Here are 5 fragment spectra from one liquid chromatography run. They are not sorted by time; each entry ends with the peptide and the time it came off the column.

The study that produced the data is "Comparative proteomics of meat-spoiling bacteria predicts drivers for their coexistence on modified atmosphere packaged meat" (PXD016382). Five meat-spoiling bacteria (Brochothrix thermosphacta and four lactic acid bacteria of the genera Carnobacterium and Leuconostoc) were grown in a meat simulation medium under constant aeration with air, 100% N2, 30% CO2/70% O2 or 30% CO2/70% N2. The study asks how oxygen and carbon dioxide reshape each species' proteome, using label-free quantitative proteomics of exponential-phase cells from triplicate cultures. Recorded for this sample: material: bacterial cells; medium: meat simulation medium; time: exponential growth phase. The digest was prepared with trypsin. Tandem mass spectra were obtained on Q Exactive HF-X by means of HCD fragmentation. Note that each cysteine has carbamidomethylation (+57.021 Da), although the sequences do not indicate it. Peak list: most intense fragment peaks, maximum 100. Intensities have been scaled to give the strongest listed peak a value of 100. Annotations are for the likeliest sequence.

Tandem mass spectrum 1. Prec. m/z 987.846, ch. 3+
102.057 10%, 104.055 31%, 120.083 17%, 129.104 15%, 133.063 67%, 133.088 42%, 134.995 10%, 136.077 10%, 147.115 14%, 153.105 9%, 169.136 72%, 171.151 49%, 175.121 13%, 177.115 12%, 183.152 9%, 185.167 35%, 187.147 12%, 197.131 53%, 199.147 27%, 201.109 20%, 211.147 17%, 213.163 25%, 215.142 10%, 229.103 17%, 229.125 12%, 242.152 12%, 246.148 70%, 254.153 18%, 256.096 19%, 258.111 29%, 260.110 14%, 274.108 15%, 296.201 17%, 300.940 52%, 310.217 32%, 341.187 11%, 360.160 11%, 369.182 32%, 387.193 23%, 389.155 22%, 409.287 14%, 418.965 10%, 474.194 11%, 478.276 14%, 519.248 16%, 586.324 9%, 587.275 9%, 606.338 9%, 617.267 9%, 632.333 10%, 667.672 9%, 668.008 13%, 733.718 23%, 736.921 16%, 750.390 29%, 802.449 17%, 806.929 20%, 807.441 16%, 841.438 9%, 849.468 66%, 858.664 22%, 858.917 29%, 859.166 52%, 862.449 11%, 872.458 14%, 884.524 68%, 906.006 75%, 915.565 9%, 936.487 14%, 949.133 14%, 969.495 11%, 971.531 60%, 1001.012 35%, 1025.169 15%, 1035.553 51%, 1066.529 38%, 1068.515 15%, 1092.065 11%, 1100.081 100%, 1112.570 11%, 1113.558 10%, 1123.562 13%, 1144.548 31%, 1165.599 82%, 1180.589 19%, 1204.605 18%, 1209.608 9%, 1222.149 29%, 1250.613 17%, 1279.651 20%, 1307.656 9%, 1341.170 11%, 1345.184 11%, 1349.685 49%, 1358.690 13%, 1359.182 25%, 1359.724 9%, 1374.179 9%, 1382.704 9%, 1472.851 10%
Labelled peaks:
102.057,imm. E
104.055,imm. M
133.063,y1
171.151,a2
199.147,b2
229.125,y2-NH3
246.148,y2
256.096,int(DGT-H2O)
274.108,int(DGT)
296.201,b3
310.217,int(VPI)
387.193,y4-NH3
389.155,int(MQE)
409.287,b4
519.248,y5
632.333,y6
849.468,b15 2+
906.006,b16 2+
915.565,b8
971.531,b17 2+
1035.553,b18 2+
1100.081,b19 2+
1165.599,b20 2+
1222.149,b21 2+
1279.651,b22 2+
1349.685,b24-H2O 2+
1358.690,b24 2+
1359.182,b24 2+ M+1
Proposed peptide: VVPIVHNRPIEDVNDIMQEMIDGTIN [0.99]
Elution time: 65.2 minutes

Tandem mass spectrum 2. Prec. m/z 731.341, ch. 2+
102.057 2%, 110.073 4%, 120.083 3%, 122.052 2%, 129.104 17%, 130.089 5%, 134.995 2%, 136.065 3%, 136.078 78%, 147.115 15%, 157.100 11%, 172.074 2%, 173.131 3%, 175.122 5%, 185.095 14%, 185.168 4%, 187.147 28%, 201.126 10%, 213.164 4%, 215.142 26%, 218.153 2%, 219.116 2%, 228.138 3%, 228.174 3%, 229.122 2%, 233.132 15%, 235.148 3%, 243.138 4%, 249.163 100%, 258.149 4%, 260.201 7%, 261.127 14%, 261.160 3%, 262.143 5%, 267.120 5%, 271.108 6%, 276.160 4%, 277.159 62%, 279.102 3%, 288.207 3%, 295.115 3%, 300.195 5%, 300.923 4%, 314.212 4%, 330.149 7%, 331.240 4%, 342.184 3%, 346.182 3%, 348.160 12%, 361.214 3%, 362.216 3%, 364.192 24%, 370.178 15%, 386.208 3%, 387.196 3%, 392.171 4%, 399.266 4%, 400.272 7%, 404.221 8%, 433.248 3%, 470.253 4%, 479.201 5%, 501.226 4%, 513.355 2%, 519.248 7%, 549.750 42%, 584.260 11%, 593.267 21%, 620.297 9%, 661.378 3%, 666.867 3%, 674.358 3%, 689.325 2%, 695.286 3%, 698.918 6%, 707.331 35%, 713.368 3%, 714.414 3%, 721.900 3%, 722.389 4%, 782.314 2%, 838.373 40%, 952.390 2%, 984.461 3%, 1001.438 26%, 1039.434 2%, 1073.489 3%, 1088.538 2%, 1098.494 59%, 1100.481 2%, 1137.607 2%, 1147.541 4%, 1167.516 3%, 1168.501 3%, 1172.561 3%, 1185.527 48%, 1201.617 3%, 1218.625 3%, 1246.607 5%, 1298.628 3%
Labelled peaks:
102.057,imm. E
129.104,y1-H2O
130.089,y1-NH3
136.078,imm. Y
147.115,y1
157.100,int(SP-CO)
173.131,int(LS-CO)
185.095,int(SP)
201.126,int(LS)
233.132,int(PY-CO)
249.163,a2
258.149,y2-H2O
261.127,int(PY)
267.120,int(YM-CO)
276.160,y2
277.159,b2
295.115,int(YM)
330.149,int(SPY-H2O)
346.182,b3-H2O
348.160,int(SPY)
364.192,b3
386.208,y3-H2O
387.196,y3-NH3
392.171,int(PYM)
404.221,y3
479.201,int(SPYM)
501.226,y8 2+
519.248,y4
549.750,y9 2+
584.260,y10-H2O 2+
593.267,y10 2+
620.297,y5
689.325,y6-H2O
695.286,int(PYMSTD)
707.331,y6
838.373,y7
1001.438,y8
1098.494,y9
1167.516,y10-H2O
1185.527,y10
Proposed peptide: YLSPYMSTDQEK [0.99]
Elution time: 40.4 minutes

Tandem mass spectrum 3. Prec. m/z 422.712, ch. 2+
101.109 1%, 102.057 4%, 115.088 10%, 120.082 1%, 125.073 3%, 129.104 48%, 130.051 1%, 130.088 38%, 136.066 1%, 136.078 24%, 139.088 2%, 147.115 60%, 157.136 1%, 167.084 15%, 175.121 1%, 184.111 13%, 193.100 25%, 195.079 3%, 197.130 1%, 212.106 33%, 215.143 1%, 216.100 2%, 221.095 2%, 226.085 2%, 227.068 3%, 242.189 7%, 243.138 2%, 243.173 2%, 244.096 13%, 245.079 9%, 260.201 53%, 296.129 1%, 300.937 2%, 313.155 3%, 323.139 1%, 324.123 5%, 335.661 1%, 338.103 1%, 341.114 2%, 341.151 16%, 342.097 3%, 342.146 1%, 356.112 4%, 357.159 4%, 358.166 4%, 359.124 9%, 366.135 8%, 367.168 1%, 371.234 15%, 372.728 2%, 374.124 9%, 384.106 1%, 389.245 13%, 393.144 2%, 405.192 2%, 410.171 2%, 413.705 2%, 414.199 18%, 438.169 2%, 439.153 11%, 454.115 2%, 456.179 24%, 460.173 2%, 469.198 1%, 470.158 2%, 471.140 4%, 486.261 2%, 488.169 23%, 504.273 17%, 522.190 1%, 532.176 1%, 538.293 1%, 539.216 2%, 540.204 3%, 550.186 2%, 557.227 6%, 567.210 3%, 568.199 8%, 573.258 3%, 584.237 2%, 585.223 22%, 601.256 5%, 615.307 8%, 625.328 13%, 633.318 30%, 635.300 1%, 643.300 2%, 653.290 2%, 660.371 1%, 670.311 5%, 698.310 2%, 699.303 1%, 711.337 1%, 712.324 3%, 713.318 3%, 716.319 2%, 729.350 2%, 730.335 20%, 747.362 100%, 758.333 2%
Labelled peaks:
101.109,imm. K
102.057,imm. E
129.104,y1-H2O
130.088,y1-NH3
147.115,y1
184.111,a2
195.079,b2-NH3
212.106,b2
215.143,int(EL-CO)
216.100,int(NE-CO)
226.085,int(NE-H2O)
227.068,int(ED-H2O)
242.189,y2-H2O
243.138,int(EL)
243.173,y2-NH3
244.096,int(NE)
245.079,int(ED)
260.201,y2
313.155,a3
323.139,b3-H2O
324.123,b3-NH3
341.114,int(NED-H2O)
341.151,b3
356.112,int(EDE-H2O)
358.166,int(DEL)
359.124,int(NED)
371.234,y3-H2O
374.124,int(EDE)
389.245,y3
413.705,prec-H2O 2+
414.199,prec-NH3 2+
438.169,b4-H2O
439.153,b4-NH3
456.179,b4
486.261,y4-H2O
488.169,int(NEDE)
504.273,y4
557.227,a5
567.210,b5-H2O
568.199,b5-NH3
585.223,b5
615.307,y5-H2O
633.318,y5
670.311,a6
698.310,b6
729.350,y6-H2O
730.335,y6-NH3
747.362,y6
Proposed peptide: PNEDELK [0.99]
Elution time: 36.9 minutes

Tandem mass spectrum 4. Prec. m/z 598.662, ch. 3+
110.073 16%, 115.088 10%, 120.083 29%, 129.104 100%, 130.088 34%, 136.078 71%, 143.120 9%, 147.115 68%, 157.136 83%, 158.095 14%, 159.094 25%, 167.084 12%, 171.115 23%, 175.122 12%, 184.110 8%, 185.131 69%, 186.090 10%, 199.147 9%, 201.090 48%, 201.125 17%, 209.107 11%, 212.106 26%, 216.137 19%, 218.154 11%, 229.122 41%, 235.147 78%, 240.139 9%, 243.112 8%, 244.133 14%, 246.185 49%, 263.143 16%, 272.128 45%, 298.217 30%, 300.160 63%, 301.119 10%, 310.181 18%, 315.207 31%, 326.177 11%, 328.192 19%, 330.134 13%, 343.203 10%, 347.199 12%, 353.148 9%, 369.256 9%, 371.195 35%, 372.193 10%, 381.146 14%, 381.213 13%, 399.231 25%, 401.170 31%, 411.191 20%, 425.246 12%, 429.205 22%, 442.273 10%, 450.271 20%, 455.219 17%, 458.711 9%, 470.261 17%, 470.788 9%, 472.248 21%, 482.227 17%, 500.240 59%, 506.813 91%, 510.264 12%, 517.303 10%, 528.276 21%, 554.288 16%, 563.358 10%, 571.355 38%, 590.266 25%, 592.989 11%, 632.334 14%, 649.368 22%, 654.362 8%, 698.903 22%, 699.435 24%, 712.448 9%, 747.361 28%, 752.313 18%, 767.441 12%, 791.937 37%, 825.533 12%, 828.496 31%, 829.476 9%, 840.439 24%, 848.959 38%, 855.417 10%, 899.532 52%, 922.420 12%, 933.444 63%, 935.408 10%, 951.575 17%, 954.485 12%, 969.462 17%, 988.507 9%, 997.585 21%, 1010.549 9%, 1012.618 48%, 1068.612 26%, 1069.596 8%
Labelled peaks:
129.104,y1-H2O
130.088,y1-NH3
147.115,y1
184.110,a2
201.125,y2-NH3
212.106,b2
218.154,y2
315.207,y3
381.146,b4-NH3
470.788,y8 2+
592.989,prec-NH3 3+
649.368,y11 2+
654.362,y6-NH3
698.903,y12 2+
791.937,y14 2+
840.439,y15-NH3 2+
848.959,y15 2+
Proposed peptide: PNGEVVEELRLNEPAK [0.99]
Elution time: 43.6 minutes

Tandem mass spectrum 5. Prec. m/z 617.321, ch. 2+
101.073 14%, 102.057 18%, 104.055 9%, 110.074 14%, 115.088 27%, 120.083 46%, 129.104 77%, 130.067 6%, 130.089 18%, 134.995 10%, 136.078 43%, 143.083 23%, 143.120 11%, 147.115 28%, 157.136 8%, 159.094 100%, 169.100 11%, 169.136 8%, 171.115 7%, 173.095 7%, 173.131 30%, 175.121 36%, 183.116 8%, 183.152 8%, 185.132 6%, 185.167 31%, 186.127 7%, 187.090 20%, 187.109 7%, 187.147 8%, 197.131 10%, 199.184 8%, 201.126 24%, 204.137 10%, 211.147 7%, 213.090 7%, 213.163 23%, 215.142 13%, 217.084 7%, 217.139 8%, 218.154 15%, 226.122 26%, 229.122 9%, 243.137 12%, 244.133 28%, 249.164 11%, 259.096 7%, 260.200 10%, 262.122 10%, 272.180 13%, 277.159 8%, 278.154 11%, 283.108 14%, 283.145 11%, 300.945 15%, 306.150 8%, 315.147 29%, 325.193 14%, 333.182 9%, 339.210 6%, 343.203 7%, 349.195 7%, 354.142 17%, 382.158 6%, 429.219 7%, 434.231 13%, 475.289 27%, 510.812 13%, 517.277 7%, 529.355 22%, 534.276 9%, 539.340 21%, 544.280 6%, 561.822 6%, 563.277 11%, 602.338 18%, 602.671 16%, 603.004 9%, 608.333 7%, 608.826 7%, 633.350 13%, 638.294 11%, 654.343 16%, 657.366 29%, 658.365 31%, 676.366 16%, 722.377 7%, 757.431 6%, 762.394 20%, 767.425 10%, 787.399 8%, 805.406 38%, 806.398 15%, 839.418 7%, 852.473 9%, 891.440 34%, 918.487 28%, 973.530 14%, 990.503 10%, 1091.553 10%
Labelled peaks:
102.057,imm. E
104.055,imm. M
115.088,a1
129.104,y1-H2O
130.089,y1-NH3
143.083,b1
147.115,y1
226.122,b2-H2O
244.133,b2
278.154,y2
325.193,b3-H2O
343.203,b3
349.195,y3
534.276,y5
633.350,y6
762.394,y7
891.440,y8
990.503,y9
1091.553,y10
Proposed peptide: [Carbamyl]-VTVEEVNAAMK [0.85] or none of these [0.15]
Elution time: 51.7 minutes